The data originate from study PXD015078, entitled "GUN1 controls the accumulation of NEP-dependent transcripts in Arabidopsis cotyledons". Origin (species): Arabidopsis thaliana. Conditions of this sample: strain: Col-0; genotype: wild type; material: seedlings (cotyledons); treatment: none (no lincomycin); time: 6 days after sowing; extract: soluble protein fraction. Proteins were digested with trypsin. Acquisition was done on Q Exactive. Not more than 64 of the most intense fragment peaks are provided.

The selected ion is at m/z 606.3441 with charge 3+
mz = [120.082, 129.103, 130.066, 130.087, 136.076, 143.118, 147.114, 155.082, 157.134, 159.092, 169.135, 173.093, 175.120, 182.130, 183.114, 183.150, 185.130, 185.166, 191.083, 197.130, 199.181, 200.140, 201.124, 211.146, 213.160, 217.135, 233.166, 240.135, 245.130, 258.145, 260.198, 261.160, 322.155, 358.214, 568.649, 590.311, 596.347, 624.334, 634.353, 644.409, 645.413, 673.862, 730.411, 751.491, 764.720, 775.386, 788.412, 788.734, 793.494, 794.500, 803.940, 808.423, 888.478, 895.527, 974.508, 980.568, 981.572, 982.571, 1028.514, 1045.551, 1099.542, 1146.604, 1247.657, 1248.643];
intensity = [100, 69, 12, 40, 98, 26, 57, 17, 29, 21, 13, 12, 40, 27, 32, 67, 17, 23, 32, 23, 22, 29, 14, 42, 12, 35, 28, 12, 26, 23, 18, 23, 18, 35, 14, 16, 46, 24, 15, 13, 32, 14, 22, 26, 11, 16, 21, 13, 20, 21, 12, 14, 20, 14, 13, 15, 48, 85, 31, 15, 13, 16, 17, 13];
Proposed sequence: LPFLVTTADENKDLIK
Confidence in the match: almost certain, 99%
Other candidates: none found
Formula: C83H137N19O26
Intensity explained: 35%
Bonds covered: 10 of 15
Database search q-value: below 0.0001
Matched peaks: 120.082 imm. F; 129.103 y1-H2O; 183.150 a2; 147.114 y1; 211.146 b2; 130.087 y1-NH3; 358.214 b3; 1028.514 y9-NH3; 624.334 y11^2; 730.411 y13^2; 260.198 y2; 1247.657 y11; 1146.604 y10; 1045.551 y9; 673.862 y12^2; 568.649 y15^3; 974.508 y8; 803.940 y14^2